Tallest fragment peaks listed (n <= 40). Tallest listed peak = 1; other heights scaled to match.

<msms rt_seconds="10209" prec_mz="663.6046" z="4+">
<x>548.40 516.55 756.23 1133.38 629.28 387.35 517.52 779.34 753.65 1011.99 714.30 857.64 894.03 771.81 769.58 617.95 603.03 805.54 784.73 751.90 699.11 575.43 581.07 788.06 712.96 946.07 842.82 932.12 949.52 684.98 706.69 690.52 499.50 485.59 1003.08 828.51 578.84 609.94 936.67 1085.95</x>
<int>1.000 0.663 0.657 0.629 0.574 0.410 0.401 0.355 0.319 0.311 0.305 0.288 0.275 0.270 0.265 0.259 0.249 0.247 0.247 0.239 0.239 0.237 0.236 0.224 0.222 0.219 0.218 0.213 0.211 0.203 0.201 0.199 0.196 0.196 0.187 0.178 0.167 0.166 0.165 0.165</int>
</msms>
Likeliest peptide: AHITLGC(+57.02)AGDVEAVQTGIDLLEIVR selected as M+1 (80%); or AHITLGC(+57.02)AGDVEAVQ(+0.98)TGIDLLEIVR (10%)
Protein match: 2',3'-cyclic-nucleotide 3'-phosphodiesterase (CNP, P06623); Residues: 308-332; Measured neutral mass: 2650.389 Da (M+1 peak)
Annotated peaks for the leading candidate: 387.35 [y3+], 516.55 [y4+], 548.40 [b11++], 575.43 [b6-H2O+], 629.28 [y5+ or y11++], 714.30 [y13++], 769.58 [y14-H2O++], 857.64 [y7+], 946.07 [b19-H2O++], 949.52 [y18++], 1011.99 [b20++]

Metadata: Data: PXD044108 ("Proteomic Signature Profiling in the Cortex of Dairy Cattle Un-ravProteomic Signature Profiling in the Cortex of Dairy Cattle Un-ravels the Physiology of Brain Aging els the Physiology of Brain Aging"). Sample species: Bos taurus. Conditions of this sample: material: brain cortex; health: healthy; treatment: aged (16-24 years). Proteins were proteolysed with trypsin. MS/MS on LTQ Orbitrap, fragmentation by CID. Expect fragment mass errors of up to 0.5 m/z.